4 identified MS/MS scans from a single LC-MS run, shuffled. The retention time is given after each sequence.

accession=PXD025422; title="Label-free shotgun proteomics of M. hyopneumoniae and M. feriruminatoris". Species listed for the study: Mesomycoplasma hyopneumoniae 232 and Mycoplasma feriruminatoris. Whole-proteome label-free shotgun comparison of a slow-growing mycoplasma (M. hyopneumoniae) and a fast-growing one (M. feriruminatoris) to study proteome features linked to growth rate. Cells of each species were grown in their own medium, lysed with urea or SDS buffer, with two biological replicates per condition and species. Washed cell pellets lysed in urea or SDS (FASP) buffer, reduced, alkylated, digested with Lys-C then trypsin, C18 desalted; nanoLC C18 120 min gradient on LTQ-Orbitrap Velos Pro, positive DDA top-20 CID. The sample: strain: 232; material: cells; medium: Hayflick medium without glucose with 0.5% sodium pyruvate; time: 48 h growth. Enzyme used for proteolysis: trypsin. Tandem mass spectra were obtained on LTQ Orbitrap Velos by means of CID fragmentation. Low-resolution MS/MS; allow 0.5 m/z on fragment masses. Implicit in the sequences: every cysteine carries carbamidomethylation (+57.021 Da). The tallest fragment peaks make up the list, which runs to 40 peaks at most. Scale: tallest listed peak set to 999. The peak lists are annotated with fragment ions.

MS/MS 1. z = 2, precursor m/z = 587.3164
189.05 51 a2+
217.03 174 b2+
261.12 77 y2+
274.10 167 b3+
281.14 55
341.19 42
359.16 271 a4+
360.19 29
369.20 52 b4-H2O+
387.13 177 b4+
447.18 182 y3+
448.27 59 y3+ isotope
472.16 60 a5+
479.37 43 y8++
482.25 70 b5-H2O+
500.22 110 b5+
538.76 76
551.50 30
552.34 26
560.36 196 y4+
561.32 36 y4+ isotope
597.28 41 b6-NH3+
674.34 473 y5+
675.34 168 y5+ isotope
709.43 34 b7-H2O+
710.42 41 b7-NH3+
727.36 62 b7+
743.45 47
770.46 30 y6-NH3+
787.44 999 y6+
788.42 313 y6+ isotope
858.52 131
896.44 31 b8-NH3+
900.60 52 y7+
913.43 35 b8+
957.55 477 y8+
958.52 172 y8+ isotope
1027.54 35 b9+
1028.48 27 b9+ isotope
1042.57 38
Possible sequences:
#1 SEGIINLWNK (confidence 0.99)
Elution time: 79.6 minutes

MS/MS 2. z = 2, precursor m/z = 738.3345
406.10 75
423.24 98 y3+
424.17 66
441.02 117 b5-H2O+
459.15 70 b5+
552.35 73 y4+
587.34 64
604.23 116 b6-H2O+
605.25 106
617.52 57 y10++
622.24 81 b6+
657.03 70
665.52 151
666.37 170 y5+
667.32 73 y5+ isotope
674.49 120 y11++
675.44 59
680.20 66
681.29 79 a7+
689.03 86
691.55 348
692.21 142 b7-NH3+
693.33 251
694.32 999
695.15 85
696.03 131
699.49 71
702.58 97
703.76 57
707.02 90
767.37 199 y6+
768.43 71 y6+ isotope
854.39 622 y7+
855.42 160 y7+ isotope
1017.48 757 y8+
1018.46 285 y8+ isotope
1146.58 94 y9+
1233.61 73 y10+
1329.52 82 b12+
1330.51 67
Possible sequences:
#1 GANSEYSTNEYIK (confidence 0.99)
Elution time: 47.1 minutes

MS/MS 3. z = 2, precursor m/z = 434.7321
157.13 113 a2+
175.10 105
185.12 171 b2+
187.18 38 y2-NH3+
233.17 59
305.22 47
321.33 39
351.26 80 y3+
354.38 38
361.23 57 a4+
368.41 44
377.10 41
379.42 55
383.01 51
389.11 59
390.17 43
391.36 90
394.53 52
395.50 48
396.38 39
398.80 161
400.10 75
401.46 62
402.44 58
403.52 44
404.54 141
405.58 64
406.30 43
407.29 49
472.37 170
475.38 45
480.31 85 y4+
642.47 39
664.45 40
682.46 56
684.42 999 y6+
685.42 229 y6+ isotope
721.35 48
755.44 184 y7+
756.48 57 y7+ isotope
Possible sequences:
#1 LAGFEFGK (confidence 0.95)
Elution time: 66.7 minutes

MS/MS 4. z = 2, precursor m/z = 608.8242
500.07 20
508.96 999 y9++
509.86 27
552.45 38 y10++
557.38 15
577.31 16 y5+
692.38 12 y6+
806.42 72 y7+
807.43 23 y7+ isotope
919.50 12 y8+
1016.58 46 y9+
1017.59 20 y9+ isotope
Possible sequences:
#1 LSPINDTELSK (confidence 0.99)
Elution time: 51.4 minutes